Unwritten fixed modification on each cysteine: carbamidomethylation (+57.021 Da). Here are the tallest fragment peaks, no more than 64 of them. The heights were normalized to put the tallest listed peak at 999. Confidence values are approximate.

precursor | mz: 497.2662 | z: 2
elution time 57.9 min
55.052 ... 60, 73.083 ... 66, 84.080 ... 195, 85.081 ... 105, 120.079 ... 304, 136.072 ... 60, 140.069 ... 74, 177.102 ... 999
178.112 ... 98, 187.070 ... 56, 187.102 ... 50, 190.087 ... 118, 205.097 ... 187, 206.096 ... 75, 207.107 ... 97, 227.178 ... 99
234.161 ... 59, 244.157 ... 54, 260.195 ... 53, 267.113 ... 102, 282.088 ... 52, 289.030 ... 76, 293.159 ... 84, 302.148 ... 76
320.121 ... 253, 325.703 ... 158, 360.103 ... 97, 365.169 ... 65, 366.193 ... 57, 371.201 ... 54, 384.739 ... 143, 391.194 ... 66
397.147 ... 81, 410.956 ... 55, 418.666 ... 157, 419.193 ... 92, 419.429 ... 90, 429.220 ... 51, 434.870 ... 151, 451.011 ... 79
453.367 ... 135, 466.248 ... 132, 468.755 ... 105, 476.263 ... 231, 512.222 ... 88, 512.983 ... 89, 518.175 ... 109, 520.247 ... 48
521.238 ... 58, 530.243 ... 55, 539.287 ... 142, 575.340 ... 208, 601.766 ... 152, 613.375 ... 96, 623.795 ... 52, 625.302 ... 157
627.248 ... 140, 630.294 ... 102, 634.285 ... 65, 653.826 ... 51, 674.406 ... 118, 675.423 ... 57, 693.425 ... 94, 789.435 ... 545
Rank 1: GFDVVDTIK (confidence 0.99)
Elemental formula: C45H72N10O15
Explained intensity: 40%
Peak assignments:
55.052 ... 60 (unassigned), 73.083 ... 66 (unassigned), 84.080 ... 195 (immonium K-NH3), 85.081 ... 105 (unassigned), 120.079 ... 304 (immonium F), 136.072 ... 60 (unassigned), 140.069 ... 74 (unassigned), 177.102 ... 999 (a2+)
178.112 ... 98 (unassigned), 187.070 ... 56 (unassigned), 187.102 ... 50 (unassigned), 190.087 ... 118 (unassigned), 205.097 ... 187 (b2+), 206.096 ... 75 (unassigned), 207.107 ... 97 (unassigned), 227.178 ... 99 (unassigned)
234.161 ... 59 (unassigned), 244.157 ... 54 (unassigned), 260.195 ... 53 (y2+), 267.113 ... 102 (unassigned), 282.088 ... 52 (unassigned), 289.030 ... 76 (unassigned), 293.159 ... 84 (unassigned), 302.148 ... 76 (unassigned)
320.121 ... 253 (b3+), 325.703 ... 158 (unassigned), 360.103 ... 97 (unassigned), 365.169 ... 65 (unassigned), 366.193 ... 57 (unassigned), 371.201 ... 54 (unassigned), 384.739 ... 143 (unassigned), 391.194 ... 66 (a4+)
397.147 ... 81 (unassigned), 410.956 ... 55 (unassigned), 418.666 ... 157 (unassigned), 419.193 ... 92 (b4+), 419.429 ... 90 (unassigned), 429.220 ... 51 (unassigned), 434.870 ... 151 (unassigned), 451.011 ... 79 (unassigned)
453.367 ... 135 (unassigned), 466.248 ... 132 (unassigned), 468.755 ... 105 (y8++), 476.263 ... 231 (unassigned), 512.222 ... 88 (unassigned), 512.983 ... 89 (unassigned), 518.175 ... 109 (unassigned), 520.247 ... 48 (unassigned)
521.238 ... 58 (unassigned), 530.243 ... 55 (unassigned), 539.287 ... 142 (unassigned), 575.340 ... 208 (y5+), 601.766 ... 152 (unassigned), 613.375 ... 96 (unassigned), 623.795 ... 52 (unassigned), 625.302 ... 157 (unassigned)
627.248 ... 140 (unassigned), 630.294 ... 102 (unassigned), 634.285 ... 65 (unassigned), 653.826 ... 51 (unassigned), 674.406 ... 118 (y6+), 675.423 ... 57 (unassigned), 693.425 ... 94 (unassigned), 789.435 ... 545 (y7+)

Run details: Organism: Morus alba. Sample conditions: material: suspension culture cells; extract: total protein, phenol extraction, tryptic digest. Protease for the digest: trypsin. The measurements used 6550 iFunnel Q-TOF LC/MS as the mass spectrometer and CID for fragmentation.